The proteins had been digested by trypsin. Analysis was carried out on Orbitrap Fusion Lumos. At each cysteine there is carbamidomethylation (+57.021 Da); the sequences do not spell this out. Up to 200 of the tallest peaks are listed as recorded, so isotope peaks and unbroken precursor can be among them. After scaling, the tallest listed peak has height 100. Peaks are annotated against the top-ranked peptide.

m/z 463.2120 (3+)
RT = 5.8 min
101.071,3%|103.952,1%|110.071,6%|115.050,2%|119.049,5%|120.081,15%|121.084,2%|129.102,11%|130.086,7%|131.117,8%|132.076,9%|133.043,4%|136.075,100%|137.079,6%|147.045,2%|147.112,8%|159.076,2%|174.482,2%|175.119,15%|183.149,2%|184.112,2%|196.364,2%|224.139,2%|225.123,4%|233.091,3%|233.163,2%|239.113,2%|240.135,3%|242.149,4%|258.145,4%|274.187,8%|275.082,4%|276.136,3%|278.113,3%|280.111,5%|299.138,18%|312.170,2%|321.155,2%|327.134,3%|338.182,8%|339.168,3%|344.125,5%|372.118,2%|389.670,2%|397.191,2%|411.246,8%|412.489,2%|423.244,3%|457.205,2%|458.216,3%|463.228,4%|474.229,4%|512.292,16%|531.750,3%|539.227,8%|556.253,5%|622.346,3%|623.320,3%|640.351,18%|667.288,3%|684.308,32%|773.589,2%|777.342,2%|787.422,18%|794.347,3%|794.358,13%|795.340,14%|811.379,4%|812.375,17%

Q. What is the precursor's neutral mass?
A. Using (m/z − 1.00728) × 3, the mass is 1386.614 Da.

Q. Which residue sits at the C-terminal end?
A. Residue: arginine (R).

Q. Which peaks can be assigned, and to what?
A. y1 +R = 175.119 | y2 +V = 274.187 | y3 +H = 411.246 | y4 +T = 512.292 | y5 +Q = 640.351 | y6 +F = 787.422 | y7++ +C = 474.229 | b2 +YY = 327.134 | y5-H2O = 622.346 | y5-NH3 = 623.320 | y5-NH3++ = 312.170 | a2 = 299.138 | parent-H2O+++ = 457.205 | internal TH = 239.113 | internal NC = 275.082 | internal FQ = 276.136 | internal YN = 278.113 | internal THV = 338.182 | Q immonium = 101.071 | H immonium = 110.071 | F immonium = 120.081 | C(cam) immonium = 133.043 | Y immonium = 136.075 | F immonium iso1 = 121.084 | Y immonium iso1 = 137.079

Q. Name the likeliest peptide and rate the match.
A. YYNCFQTHVR
Chance of being right: 99%
Runners-up: nothing close

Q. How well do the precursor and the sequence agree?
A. A theoretical m/z of 463.2119 puts the error at +0.2 ppm.